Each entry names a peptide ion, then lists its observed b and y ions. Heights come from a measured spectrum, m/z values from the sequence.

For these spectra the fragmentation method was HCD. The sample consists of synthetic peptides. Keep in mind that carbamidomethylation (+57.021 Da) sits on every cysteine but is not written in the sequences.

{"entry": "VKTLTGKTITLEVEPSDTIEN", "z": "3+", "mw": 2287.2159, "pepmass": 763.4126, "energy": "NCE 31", "moz": [133.061, 228.171, 262.103, 329.218, 375.187, 442.302, 522.327, 543.350, 578.869, 600.372, 643.390, 692.924, 728.466, 757.445, 775.347, 805.972, 829.514, 849.488, 907.001, 942.598, 957.525, 1014.067, 1043.646, 1078.589, 1156.730, 1285.773, 1384.841, 1513.884], "rel_int": [100, 25, 61, 7, 7, 8, 3, 8, 7, 3, 26, 28, 10, 62, 11, 3, 5, 8, 25, 10, 33, 5, 7, 3, 13, 13, 15, 44], "label": ["y1", "b2", "y2", "b3", "y3", "b4", "b10++", "b5", "b11++", "b6", "b12++", "b13++", "b7", "b14++", "y7", "b15++", "b8", "b16++", "b17++", "b9", "b18++", "b19++", "b10", "b20++", "b11", "b12", "b13", "b14"]}

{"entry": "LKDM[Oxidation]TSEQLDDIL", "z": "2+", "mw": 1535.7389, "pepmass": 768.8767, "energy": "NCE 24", "moz": [132.102, 242.186, 245.186, 357.213, 360.213, 475.218, 504.249, 531.760, 588.324, 589.274, 605.296, 646.787, 692.328, 703.329, 716.383, 821.371, 949.430, 1062.514, 1177.541, 1292.568, 1405.651], "rel_int": [5, 9, 19, 3, 2, 7, 5, 7, 4, 9, 6, 100, 5, 23, 3, 12, 19, 12, 11, 57, 4], "label": ["y1", "b2", "y2", "b3", "y3", "b8++", "b4", "b9++", "y5", "b10++", "b5", "b11++", "b6", "b12++", "y6", "b7", "b8", "b9", "b10", "b11", "b12"]}

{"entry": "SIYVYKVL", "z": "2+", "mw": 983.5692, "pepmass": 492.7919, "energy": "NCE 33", "moz": [132.102, 201.123, 231.170, 359.265, 364.187, 392.734, 463.255, 522.329, 621.397, 784.460, 853.482], "rel_int": [20, 100, 12, 72, 42, 6, 15, 100, 27, 53, 6], "label": ["y1", "b2", "y2", "y3", "b3", "y6++", "b4", "y4", "y5", "y6", "b7"]}

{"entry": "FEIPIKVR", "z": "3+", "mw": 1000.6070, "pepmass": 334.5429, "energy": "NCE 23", "moz": [175.119, 201.645, 274.187, 277.118, 306.713, 363.255, 390.202, 402.282, 427.777, 487.255, 515.366, 612.419], "rel_int": [3, 1, 9, 10, 100, 28, 4, 22, 18, 3, 9, 51], "label": ["y1", "y3++", "y2", "b2", "y5++", "y6++", "b3", "y3", "y7++", "b4", "y4", "y5"]}

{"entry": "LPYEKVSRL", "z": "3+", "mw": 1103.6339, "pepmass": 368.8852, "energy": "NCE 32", "moz": [132.102, 211.144, 288.203, 301.703, 366.224, 375.235, 447.756, 474.303, 487.277, 496.282, 602.398, 731.441, 894.504], "rel_int": [1, 3, 4, 11, 5, 53, 35, 65, 2, 29, 81, 100, 65], "label": ["y1", "b2", "y2", "y5++", "y6++", "y3", "y7++", "y4", "b8++", "y8++", "y5", "y6", "y7"]}

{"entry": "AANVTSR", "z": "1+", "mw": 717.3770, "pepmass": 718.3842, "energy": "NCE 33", "moz": [143.081, 175.119, 257.124, 262.151, 356.193, 363.199, 457.241, 462.267, 544.273], "rel_int": [10, 74, 100, 18, 53, 13, 30, 11, 8], "label": ["b2", "y1", "b3", "y2", "b4", "y3", "b5", "y4", "b6"]}

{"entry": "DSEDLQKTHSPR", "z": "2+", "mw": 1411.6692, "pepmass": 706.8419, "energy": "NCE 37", "moz": [175.119, 203.066, 272.172, 332.109, 359.204, 447.136, 496.263, 541.291, 597.310, 649.328, 725.405, 853.464, 966.548, 1081.575], "rel_int": [16, 26, 35, 19, 26, 47, 41, 17, 100, 15, 67, 59, 31, 20], "label": ["y1", "b2", "y2", "b3", "y3", "b4", "y4", "y9++", "y5", "y11++", "y6", "y7", "y8", "y9"]}

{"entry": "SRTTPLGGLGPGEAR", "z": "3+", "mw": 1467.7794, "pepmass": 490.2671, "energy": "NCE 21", "moz": [246.156, 265.140, 272.148, 293.651, 328.690, 350.193, 357.201, 375.199, 378.704, 385.711, 407.214, 432.220, 442.253, 446.236, 470.764, 512.283, 529.273, 586.294, 612.323, 656.373, 699.378, 713.394, 756.400, 770.416, 813.421, 883.500, 940.521], "rel_int": [5, 49, 11, 51, 4, 9, 5, 2, 5, 31, 7, 10, 39, 7, 47, 2, 88, 100, 1, 14, 4, 10, 3, 61, 13, 20, 15], "label": ["y2", "y5++", "b5++", "y6++", "b6++", "y7++", "b7++", "y3", "y8++", "b8++", "y9++", "y4", "b9++", "b4", "b10++", "y11++", "y5", "y6", "b13++", "b6", "y7", "b7", "y8", "b8", "y9", "b9", "b10"]}

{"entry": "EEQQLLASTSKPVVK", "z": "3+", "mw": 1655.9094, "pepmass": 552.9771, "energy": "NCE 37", "moz": [147.113, 246.181, 259.092, 329.218, 345.250, 379.742, 387.151, 423.258, 442.302, 458.777, 515.210, 515.319, 570.397, 571.861, 628.294, 635.890, 657.429, 758.477, 845.509, 916.546, 1029.630, 1142.714], "rel_int": [36, 27, 12, 3, 2, 16, 4, 43, 100, 56, 6, 32, 15, 12, 7, 2, 33, 32, 61, 61, 20, 5], "label": ["y1", "y2", "b2", "y6++", "y3", "y7++", "b3", "y8++", "y4", "y9++", "b4", "y10++", "y5", "y11++", "b5", "y12++", "y6", "y7", "y8", "y9", "y10", "y11"]}